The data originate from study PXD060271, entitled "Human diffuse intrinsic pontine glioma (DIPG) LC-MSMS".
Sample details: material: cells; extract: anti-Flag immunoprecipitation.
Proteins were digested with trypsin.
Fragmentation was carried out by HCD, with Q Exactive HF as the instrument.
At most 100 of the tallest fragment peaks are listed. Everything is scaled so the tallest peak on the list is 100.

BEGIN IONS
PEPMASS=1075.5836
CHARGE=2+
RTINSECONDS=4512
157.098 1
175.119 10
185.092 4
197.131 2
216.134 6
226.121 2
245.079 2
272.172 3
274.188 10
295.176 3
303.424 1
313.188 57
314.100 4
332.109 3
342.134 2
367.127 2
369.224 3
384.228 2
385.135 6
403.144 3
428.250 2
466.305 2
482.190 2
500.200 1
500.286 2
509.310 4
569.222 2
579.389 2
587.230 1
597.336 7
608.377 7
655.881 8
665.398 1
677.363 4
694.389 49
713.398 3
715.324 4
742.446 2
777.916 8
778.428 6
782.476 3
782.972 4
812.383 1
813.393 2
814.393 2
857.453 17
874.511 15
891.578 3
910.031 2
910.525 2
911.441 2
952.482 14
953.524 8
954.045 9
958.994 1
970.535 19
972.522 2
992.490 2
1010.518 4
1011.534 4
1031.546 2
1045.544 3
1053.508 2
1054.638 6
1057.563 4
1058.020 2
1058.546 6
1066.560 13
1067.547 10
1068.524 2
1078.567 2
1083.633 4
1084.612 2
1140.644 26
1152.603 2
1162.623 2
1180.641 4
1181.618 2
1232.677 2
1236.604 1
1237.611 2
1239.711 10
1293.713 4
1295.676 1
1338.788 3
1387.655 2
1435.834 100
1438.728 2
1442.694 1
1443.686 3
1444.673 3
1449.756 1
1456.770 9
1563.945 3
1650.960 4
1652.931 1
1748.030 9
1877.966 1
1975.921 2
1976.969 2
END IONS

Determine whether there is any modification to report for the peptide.
No modification to report.

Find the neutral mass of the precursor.
The value is 2149.153 Da, the product of (m/z − 1.00728) and 2.

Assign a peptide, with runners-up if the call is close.
EDSAPSKPVVGIIYPPPEVR (almost certain)

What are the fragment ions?
int. VG	157.098
y1	175.119
int. PS	185.092
int. PV	197.131
int. SK	216.134
b2	245.079
y2	274.188
int. PSK-H2O	295.176
int. PSK	313.188
b3-H2O	314.100
b3	332.109
int. APSK	384.228
b4-H2O	385.135
b4	403.144
int. PVVGI	466.305
b5-H2O	482.190
b5	500.200
y4	500.286
int. PSKPV	509.310
b6-H2O	569.222
int. PVVGII	579.389
b6	587.230
y5	597.336
int. PSKPVV	608.377
y6-NH3	677.363
y6	694.389
b7	715.324
y14++	782.476
y14++ M+1	782.972
b8	812.383
y7	857.453
y16++	874.511
y17++	910.031
y17++ M+1	910.525
b9	911.441
y8-NH3	953.524
y8	970.535
b10-H2O	992.490
b10	1010.518
precursor-H2O++	1066.560
b11	1067.547
y9	1083.633
y10	1140.644
b12-H2O	1162.623
b12	1180.641
y11	1239.711
b13	1293.713
y12	1338.788
y13	1435.834
b14	1456.770
y14	1563.945
y15	1650.960
y16	1748.030

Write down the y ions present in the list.
y1, y2, y4, y5, y6, y7, y8, y9, y10, y11, y12, y13, y14, y15, y16 and y17.

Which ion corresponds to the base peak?
The ion y13 gives the peak at m/z 1435.834; it corresponds to the last 13 residues (PVVGIIYPPPEVR), charge 1+.

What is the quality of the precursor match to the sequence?
With a calculated m/z of 1075.5782, the error comes to +5.0 ppm.